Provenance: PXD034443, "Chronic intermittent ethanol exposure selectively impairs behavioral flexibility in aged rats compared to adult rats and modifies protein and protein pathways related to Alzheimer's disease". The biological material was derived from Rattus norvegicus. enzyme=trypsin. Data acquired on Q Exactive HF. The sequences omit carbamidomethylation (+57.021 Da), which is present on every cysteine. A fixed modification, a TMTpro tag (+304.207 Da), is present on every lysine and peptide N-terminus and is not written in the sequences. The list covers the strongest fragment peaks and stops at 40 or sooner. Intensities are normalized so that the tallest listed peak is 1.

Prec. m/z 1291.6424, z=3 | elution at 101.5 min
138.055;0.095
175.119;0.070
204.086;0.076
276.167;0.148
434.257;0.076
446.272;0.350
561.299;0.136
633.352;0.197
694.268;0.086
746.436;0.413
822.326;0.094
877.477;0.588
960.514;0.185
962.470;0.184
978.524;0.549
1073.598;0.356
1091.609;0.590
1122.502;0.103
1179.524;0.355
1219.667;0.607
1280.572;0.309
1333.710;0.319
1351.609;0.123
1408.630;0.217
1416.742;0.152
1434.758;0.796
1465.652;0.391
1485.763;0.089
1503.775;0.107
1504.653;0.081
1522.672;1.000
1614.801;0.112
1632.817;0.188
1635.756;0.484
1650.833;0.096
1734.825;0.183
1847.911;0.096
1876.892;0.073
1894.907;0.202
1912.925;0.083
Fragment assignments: 175.119 -> y1, 276.167 -> y2, 446.272 -> y4, 561.299 -> y5, 962.470 -> y9, 1122.502 -> y10, 1179.524 -> y11, 1280.572 -> y12, 1351.609 -> y13, 1408.630 -> y14, 1465.652 -> y15, 1522.672 -> y16, 1635.756 -> y17, 1734.825 -> y18, 1847.911 -> y19, 434.257 -> b1, 633.352 -> b3, 746.436 -> b4, 877.477 -> b5, 978.524 -> b6, 1091.609 -> b7, 1219.667 -> b8, 1333.710 -> b9, 1434.758 -> b10, 1650.833 -> b12, 1912.925 -> b14, 1504.653 -> y16-H2O, 960.514 -> b6-H2O, 1073.598 -> b7-H2O, 1416.742 -> b10-H2O, 1503.775 -> b11-H2O, 1632.817 -> b12-H2O, 1894.907 -> b14-H2O
Match: EAQLMTLQNTSEFDILVIGGGATGCGCALDAVTR 99%
PTMs: only the fixed ones
Precursor error: -0.7 ppm
Matched intensity: 94%
Bonds covered: 26 of 33
Measured neutral mass: 3871.905 Da
Order not shown by the fragments: A2-Q3, S11-E12, F13-D14, G26-L29, A31-V32